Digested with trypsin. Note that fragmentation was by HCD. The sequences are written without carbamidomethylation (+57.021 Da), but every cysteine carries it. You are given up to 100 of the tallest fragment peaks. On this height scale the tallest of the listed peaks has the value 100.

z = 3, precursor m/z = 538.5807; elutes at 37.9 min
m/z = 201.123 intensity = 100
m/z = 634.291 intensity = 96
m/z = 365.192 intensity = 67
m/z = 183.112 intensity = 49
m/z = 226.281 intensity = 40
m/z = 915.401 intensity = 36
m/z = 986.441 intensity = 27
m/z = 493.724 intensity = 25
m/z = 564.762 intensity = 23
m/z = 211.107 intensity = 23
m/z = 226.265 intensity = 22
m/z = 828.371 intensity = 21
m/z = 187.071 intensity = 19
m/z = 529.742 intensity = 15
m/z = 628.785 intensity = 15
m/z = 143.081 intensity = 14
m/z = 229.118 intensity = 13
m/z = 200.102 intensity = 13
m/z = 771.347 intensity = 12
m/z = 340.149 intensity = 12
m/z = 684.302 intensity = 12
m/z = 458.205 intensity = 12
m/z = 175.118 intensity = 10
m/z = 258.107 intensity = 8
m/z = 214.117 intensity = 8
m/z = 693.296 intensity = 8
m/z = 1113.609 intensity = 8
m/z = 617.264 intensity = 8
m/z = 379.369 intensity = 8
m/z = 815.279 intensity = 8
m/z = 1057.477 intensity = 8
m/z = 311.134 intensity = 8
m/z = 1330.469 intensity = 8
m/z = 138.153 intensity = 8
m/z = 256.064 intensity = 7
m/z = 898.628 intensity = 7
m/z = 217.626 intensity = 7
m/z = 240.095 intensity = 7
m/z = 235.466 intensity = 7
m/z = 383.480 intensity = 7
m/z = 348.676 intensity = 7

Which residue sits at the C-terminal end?
R = arginine.

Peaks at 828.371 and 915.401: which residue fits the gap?
That is a gap of 87.030, so it matches serine (S) (residue mass 87.032).

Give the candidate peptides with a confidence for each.
* EVEGAAAASGHPGDW(kyn)R (confidence 0.90)

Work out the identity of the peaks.
AA internal = 143.081 | y1 = 175.118 | EG internal = 187.071 | GAA internal = 200.102 | a2 = 201.123 | b2-H2O = 211.107 | AAA internal = 214.117 | b2 = 229.118 | EGA-H2O internal = 240.095 | EGA internal = 258.107 | b3-H2O = 340.149 | y2 = 365.192 | y8^2 = 458.205 | y9^2 = 493.724 | y11^2 = 564.762 | y5-NH3 = 617.264 | y13^2 = 628.785 | y5 = 634.291 | y14-H2O^2 = 684.302 | y6 = 771.347 | y7 = 828.371 | y8 = 915.401 | y9 = 986.441 | y10 = 1057.477

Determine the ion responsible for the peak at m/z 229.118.
m/z 229.118 represents b2, namely the first 2 residues (EV), charge 1+.

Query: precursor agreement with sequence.
The theoretical m/z is 538.5816, which gives an error of -1.7 ppm.

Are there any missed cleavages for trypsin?
No.

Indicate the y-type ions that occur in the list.
y1, y2, y5, y6, y7, y8, y9, y10, y11 and y13.